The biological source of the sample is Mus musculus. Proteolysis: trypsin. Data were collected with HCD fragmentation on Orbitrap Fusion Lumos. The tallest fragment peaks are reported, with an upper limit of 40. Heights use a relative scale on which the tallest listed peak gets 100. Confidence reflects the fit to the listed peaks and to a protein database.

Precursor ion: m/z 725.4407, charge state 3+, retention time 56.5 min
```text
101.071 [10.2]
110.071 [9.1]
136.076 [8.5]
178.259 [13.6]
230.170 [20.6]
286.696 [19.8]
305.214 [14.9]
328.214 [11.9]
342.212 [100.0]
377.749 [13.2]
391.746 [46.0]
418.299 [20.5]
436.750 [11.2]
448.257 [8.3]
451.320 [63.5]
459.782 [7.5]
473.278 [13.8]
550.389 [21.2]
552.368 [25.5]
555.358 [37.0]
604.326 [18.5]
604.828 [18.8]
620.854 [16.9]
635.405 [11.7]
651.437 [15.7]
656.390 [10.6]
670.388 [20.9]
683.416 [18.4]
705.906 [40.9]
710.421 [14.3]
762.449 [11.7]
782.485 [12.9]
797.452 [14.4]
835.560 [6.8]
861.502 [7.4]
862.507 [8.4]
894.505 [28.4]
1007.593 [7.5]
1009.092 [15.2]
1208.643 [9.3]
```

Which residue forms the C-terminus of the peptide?
That is lysine (K).

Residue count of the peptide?
Its length is 15 residues.

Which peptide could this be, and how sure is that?
[+304.2071]-ARPQDLGPTVAIVTK[+304.2071]
Assignment confidence: 0.90
Lower-ranked matches: -

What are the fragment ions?
101.071: immonium Q
305.214: intact tag
436.750: b5^2+
451.320: y1
552.368: y2
620.854: b9^2+
651.437: y3
670.388: b10^2+
705.906: b11^2+
762.449: b12^2+
835.560: y5
862.507: b14^2+

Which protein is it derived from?
TBC1 domain family member 5 (Tbc1d5, Q80XQ2), residues 286 to 300 (shared; other genes: 1).

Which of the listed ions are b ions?
b5, b9, b10, b11, b12 and b14.

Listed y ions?
y1, y2, y3 and y5.

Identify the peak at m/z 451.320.
For m/z 451.320, the assignment is y1: the last residue (K), charge 1+.